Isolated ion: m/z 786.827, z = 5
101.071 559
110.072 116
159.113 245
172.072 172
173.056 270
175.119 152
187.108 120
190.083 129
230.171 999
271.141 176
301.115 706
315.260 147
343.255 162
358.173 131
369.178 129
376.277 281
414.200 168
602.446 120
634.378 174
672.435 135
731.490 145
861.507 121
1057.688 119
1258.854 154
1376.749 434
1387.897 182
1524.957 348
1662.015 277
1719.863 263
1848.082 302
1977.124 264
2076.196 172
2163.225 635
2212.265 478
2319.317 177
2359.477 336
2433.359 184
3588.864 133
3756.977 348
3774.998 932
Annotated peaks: 175.119 y1, 1376.749 y12, 1719.863 y15, 343.255 b1, 634.378 b4, 861.507 b6, 315.260 a1, 101.071 imm. Q, 230.171 cleaved tag
Rank 1: (tmt)-IGFSVQPDRLELGK(tmt)PDNNDGSK(tmt)LNSNSGAGR - 0.60

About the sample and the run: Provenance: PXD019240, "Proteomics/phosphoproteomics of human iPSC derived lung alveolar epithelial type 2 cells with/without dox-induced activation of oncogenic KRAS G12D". The biological source of the sample is Homo sapiens. Protease for the digest: trypsin. MS used: Q Exactive HF-X. Fragments with a clear isotope pattern were recalculated as singly charged ions.